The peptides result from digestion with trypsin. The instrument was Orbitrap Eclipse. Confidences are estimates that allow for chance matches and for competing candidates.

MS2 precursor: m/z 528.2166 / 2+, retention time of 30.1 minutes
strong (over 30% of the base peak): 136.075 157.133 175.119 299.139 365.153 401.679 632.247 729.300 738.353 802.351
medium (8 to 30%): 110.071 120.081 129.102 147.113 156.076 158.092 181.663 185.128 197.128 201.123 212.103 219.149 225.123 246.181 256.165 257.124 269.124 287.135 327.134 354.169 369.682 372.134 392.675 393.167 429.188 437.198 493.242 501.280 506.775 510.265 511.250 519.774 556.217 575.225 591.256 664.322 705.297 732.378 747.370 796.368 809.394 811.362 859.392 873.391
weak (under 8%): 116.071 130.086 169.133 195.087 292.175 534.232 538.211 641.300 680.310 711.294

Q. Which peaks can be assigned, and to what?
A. y1 +H = 156.076 | y2 +T = 257.124 | y5 +GC(+57.02)T = 575.225 | y6 +G = 632.247 | y7 +P = 729.300 | y7++ = 365.153 | b2 +YY = 327.134 | y7-H2O = 711.294 | a2 = 299.139 | PGG internal = 212.103 | PGGC(+57.02) internal = 372.134 | imm(H) = 110.071 | imm(Y) = 136.075

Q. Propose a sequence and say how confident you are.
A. YYPGGC(+57.02)TTH
How sure: 99%
Alternatives: none found